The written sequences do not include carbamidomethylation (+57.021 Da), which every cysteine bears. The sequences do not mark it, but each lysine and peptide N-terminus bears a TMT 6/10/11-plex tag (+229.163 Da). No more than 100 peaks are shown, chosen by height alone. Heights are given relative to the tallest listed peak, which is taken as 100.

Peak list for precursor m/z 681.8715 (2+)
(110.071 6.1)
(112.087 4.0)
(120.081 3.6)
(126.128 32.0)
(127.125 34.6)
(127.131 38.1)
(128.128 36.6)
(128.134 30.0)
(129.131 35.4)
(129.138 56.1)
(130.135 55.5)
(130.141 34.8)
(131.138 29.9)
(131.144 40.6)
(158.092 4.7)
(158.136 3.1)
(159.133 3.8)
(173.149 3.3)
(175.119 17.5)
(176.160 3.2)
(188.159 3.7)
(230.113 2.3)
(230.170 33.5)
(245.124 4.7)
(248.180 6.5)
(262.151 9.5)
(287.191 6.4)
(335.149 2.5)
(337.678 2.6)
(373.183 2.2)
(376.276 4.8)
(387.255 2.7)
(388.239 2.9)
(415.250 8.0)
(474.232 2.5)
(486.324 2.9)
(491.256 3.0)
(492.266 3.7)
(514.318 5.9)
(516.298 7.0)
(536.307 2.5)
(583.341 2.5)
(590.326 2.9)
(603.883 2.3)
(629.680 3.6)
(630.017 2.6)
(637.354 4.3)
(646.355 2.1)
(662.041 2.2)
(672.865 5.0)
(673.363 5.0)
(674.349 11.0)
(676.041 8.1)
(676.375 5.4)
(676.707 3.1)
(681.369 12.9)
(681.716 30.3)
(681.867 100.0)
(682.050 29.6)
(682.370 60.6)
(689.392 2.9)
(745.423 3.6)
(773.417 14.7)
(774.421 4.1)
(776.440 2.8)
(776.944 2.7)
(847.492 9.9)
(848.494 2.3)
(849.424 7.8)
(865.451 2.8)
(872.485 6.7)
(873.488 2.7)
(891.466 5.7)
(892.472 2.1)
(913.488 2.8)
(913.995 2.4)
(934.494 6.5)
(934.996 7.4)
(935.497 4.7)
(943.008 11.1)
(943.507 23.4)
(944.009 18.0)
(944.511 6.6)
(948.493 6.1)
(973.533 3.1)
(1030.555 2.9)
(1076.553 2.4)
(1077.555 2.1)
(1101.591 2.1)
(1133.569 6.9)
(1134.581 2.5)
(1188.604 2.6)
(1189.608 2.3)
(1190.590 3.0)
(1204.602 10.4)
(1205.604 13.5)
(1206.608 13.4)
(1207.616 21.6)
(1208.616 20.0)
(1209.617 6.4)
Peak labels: 175.119 y(1) +R, 262.151 y(2) +S, 491.256 y(5) +TGA, 590.326 y(6) +V, 689.392 y(7) +V, 849.424 y(8) +C, 948.493 y(9) +V, 1076.553 y(10) +Q, 287.191 b(1) +G, 415.250 b(2) +Q, 514.318 b(3) +V, 674.349 b(4) +C, 773.417 b(5) +V, 872.485 b(6) +V, 973.533 b(7) +T, 1030.555 b(8) +G, 1101.591 b(9) +A, 158.092 y(1)-NH3, 245.124 y(2)-NH3, 373.183 y(4)-NH3, 474.232 y(5)-NH3, 387.255 a(2), 486.324 a(3), 646.355 a(4), 745.423 a(5), 672.865 prec-H2O++, 681.867 prec++, 230.113 internal TGA, 112.087 Imm-R-NH3, 230.170 cleaved tag, 126.128 reporter ion, 127.125 reporter ion, 127.131 reporter ion, 128.128 reporter ion, 128.134 reporter ion, 129.131 reporter ion, 129.138 reporter ion, 130.135 reporter ion, 130.141 reporter ion, 131.138 reporter ion, 131.144 reporter ion, 673.363 prec-H2O++ isotope, 682.370 prec++ isotope, 774.421 b(5) isotope, 873.488 b(6) isotope, 1077.555 y(10) isotope
Ranked matches:
* GQVCVVTGASR: 99%
Monoisotopic mass: 1361.7288 Da | Backbone bonds with an ion: 10 of 10 | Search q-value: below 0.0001 | Species: Mus musculus

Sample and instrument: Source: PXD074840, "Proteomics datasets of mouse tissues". The sample was prepared from Mus musculus. The sample: strain: C57BL/6N; sex: male and female mixed in TMT set. The enzyme used for digestion was trypsin. Mass spectrometer: Orbitrap Exploris 240. Fragmentation method: HCD.